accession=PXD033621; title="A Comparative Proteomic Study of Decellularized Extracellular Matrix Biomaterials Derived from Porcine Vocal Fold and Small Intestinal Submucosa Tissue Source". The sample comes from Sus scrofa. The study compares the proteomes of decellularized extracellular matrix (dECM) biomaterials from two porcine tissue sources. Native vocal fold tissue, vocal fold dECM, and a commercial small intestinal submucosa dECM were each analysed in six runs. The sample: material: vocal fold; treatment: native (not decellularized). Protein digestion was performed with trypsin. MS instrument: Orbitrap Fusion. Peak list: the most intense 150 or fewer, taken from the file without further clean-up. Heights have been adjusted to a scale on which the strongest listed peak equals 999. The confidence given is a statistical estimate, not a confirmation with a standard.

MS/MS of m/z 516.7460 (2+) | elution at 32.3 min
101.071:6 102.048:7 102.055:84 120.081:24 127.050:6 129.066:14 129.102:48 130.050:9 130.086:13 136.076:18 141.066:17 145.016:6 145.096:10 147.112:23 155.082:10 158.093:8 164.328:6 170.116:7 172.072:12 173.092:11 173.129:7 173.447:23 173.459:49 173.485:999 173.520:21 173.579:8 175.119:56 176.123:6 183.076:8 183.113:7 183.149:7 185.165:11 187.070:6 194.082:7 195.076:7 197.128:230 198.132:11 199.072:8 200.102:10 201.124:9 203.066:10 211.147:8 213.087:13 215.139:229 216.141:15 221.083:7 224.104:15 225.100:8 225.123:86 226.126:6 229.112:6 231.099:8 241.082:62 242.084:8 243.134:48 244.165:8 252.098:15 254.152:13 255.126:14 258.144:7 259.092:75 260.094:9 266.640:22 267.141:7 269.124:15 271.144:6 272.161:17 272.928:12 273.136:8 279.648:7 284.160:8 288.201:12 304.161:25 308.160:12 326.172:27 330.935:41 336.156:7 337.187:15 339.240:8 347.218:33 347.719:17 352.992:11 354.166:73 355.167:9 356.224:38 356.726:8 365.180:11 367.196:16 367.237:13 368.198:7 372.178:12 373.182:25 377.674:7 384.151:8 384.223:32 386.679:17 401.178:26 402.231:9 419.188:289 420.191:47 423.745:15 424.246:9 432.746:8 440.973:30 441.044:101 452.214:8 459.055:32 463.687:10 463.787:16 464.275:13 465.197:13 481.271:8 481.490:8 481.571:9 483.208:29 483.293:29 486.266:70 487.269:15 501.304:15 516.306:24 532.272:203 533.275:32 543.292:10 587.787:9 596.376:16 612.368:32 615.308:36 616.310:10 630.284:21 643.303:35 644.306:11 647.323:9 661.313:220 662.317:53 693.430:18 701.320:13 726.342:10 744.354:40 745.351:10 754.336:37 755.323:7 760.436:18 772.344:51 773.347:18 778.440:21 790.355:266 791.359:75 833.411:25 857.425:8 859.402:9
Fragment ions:
| m/z | ion |
|---|---|
| 175.119 | y1 |
| 304.161 | y2 |
| 419.188 | y3 |
| 532.272 | y4 |
| 266.640 | y4++ |
| 661.313 | y5 |
| 790.355 | y6 |
| 243.134 | b2 |
| 372.178 | b3 |
| 158.093 | y1-NH3 |
| 401.178 | y3-H2O |
| 643.303 | y5-H2O |
| 772.344 | y6-H2O |
| 386.679 | y6-H2O++ |
| 225.123 | b2-H2O |
| 354.166 | b3-H2O |
| 483.208 | b4-H2O |
| 102.055 | a1 |
| 215.139 | a2 |
| 176.123 | y1 isotope |
| 216.141 | a2 isotope |
| 226.126 | b2-H2O isotope |
| 267.141 | y4++ isotope |
| 355.167 | b3-H2O isotope |
| 420.191 | y3 isotope |
| 533.275 | y4 isotope |
| 644.306 | y5-H2O isotope |
| 662.317 | y5 isotope |
| 773.347 | y6-H2O isotope |
| 791.359 | y6 isotope |
Best candidate: ELEEIS[Formyl]ER
Assignment confidence: 45%
Runners-up: ELEELS[Formyl]ER, probability 45%
Precursor neutral mass: 1031.477 Da